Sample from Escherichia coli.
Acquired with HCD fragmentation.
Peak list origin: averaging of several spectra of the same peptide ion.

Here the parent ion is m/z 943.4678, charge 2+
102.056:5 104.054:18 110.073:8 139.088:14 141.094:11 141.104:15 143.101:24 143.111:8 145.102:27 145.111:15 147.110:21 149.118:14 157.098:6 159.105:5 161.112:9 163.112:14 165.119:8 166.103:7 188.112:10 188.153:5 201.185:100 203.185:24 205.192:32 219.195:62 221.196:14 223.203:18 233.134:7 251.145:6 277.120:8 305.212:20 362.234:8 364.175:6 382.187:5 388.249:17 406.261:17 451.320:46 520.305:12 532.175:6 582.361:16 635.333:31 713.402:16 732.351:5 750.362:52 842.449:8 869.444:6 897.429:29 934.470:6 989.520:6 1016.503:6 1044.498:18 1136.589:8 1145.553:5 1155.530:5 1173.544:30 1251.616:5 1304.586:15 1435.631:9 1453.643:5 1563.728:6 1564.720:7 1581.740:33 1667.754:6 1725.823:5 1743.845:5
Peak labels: 451.32: y1 +K(+304.21); 582.36: y2 +M; 713.40: y3 +M; 842.45: y4 +E; 989.52: y5 +F; 1136.59: y6 +F; 1251.62: y7 +D; 406.26: b1 +(+304.21)-T; 520.31: b2 +N; 635.33: b3 +D; 750.36: b4 +D; 897.43: b5 +F; 1044.50: b6 +F; 1173.54: b7 +E; 1304.59: b8 +M; 1435.63: b9 +M; 732.35: b4-18; 1155.53: b7-18; 869.44: a5; 1016.50: a6; 1145.55: a7; 934.47: p-18^2+; 102.06: immonium E; 104.05: immonium M; 305.21: whole tag
Call: (+304.21)-TNDDFFEMMK(+304.21) (99%)
PTMs: an iTRAQ 8-plex tag on the N-terminus and an iTRAQ 8-plex tag on K10 | Formula: C69[13C]14H128N18[15N]2O25S2 | Monoisotopic mass: 1884.9211 Da | Explained intensity: 40% | Cleavages seen: 9 of 9